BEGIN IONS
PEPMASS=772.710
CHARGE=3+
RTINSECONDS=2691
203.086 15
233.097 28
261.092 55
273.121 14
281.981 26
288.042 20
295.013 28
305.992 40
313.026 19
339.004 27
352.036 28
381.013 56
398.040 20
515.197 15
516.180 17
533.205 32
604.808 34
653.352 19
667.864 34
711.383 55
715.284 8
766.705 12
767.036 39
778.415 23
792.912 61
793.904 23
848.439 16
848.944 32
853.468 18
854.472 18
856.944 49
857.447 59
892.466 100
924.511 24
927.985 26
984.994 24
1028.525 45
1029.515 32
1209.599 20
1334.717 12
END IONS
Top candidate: MESNAAQYSPEALASIQNHVR
Match probability: 99%
PTMs: none; Molecular formula: C97H154N30O34S; Theoretical neutral mass: 2315.0964 Da; Intensity explained: 64%; Bond coverage: 11 of 20; Source protein: EF-hand domain-containing protein 1 (EFHC1, Q5JVL4)
Labelled peaks: 233.10 = a2, 261.09 = b2, 273.12 = internal-SNA, 515.20 = b5-H2O, 516.18 = b5-NH3, 533.21 = b5, 653.35 = y5, 667.86 = y12^2+, 711.38 = y13^2+, 715.28 = b7-NH3, 766.71 = precursor-H2O^3+, 767.04 = precursor-NH3^3+, 792.91 = y14^2+, 848.44 = y15-NH3^2+, 853.47 = y7, 854.47 = y7 iso1, 856.94 = y15^2+, 857.45 = y15^2+ iso1, 892.47 = y16^2+, 924.51 = y8, 927.99 = y17^2+, 984.99 = y18^2+, 1028.53 = y19^2+, 1334.72 = y12

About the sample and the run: The sample was taken from Homo sapiens. MS/MS fragmentation: HCD.